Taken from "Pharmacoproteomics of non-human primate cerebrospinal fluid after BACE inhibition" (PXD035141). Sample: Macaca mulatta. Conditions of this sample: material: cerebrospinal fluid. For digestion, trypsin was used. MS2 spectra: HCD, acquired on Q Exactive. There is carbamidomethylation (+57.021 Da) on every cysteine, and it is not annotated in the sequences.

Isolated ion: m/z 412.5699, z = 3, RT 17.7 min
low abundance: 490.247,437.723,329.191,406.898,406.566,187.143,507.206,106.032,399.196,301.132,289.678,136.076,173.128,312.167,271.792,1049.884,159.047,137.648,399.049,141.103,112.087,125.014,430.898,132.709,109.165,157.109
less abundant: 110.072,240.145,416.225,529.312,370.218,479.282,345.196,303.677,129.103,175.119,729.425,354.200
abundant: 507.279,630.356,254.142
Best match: RVNHVTLSGPR (confident, 99%)
Modified residues: none | Elemental formula: C52H90N20O15 | Matched intensity: 81% | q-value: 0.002 | Measured neutral mass: 1234.688 Da
Peak identities:
110.072 H immonium
112.087 R-NH3 immonium
157.109 y1-H2O
175.119 y1
254.142 b4^2
303.677 b5^2
312.167 y3-NH3
329.191 y3
345.196 b6-H2O^2
354.200 b6^2
370.218 b3
399.196 y4-NH3
406.566 precursor-H2O^3
406.898 precursor-NH3^3
416.225 y4
479.282 a4
490.247 b4-NH3
507.279 b4
529.312 y5
630.356 y6
729.425 y7